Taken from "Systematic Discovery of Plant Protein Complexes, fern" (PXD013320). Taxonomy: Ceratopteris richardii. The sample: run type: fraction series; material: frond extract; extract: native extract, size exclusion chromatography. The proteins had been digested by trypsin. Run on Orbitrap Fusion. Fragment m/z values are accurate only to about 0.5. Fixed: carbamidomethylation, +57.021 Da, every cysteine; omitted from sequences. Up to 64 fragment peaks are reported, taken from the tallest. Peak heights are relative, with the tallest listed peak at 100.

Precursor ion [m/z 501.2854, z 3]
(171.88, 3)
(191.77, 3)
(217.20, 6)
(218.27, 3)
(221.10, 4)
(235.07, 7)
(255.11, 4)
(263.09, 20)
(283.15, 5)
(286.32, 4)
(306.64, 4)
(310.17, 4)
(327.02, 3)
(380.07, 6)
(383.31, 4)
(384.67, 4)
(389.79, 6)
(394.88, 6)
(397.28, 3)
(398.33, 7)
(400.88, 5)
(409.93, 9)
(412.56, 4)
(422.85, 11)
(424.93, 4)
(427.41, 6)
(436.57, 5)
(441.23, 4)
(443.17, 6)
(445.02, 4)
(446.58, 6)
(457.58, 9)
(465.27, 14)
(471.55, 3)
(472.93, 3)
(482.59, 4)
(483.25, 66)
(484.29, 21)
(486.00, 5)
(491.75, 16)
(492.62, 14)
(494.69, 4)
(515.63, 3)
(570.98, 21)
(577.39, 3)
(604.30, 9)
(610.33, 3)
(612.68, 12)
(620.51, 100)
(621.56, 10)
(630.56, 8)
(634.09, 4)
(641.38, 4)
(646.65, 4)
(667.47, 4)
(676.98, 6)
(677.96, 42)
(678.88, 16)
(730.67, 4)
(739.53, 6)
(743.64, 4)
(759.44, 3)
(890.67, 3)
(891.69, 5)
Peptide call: FDVLHFLQLIEK
Confidence: secure, 99%
Modified residues: none
Precursor error: +0.2 ppm
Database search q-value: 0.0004
Observed mass: 1500.834 Da
Assigned peaks:
y5 630.56
y6 743.64
y7 890.67
y9 2+ 570.98
y10 2+ 620.51
y11 2+ 677.96
b2 263.09
b6 759.44
b8-H2O 2+ 491.75